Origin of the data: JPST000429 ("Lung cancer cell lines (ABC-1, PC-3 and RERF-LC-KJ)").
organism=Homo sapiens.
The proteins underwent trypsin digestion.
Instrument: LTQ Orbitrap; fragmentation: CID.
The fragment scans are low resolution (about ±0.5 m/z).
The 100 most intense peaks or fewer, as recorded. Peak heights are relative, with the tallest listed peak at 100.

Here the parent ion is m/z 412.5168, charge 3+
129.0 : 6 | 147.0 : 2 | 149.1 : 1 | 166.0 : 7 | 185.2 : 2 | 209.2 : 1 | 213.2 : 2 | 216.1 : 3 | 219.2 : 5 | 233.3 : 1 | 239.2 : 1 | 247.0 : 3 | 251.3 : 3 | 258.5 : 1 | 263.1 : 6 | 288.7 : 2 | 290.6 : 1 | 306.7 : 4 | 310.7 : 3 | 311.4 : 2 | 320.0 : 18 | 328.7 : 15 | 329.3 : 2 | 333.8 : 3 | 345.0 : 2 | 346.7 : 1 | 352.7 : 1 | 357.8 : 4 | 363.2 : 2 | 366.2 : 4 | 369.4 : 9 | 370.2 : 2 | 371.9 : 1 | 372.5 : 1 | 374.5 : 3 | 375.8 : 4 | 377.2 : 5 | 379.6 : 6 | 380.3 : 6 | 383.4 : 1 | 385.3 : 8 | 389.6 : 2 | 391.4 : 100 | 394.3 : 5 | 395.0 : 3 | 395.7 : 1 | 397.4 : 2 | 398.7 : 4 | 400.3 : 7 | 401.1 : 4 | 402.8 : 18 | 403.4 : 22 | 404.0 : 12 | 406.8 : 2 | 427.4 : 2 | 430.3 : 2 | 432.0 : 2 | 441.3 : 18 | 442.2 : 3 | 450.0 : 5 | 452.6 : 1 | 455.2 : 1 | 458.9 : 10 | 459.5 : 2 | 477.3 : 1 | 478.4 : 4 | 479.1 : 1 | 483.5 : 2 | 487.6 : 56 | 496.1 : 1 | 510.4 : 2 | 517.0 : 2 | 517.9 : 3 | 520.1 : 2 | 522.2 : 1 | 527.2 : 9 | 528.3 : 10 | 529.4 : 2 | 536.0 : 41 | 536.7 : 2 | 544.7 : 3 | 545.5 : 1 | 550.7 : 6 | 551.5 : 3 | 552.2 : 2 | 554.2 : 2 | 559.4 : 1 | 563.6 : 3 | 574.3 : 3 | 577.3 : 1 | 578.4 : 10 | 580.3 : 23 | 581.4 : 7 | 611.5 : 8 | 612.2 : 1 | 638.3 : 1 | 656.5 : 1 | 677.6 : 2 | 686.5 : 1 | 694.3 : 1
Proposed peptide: THSDSKPYGPM[Oxidation], 99%
Theoretical neutral mass: 1234.5288 Da
Mass error: -0.2 ppm
Intensity explained: 37%
Backbone bonds with an ion: 6 of 10
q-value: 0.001
Source protein: Neutral alpha-glucosidase AB (GANAB, Q14697)
Location: 232-242
Precursor neutral mass: 1234.529 Da
Annotated peaks:
166.0	y1+
263.1	y2+
320.0	y3+ or b6-H2O++
328.7	b6++
441.3	b4+
442.2	b4+ iso1
458.9	b8++
487.6	b9++
527.2	b10-H2O++ or b10-NH3++
528.3	b5+
529.4	b5+ iso1
536.0	b10++
580.3	y5+
581.4	y5+ iso1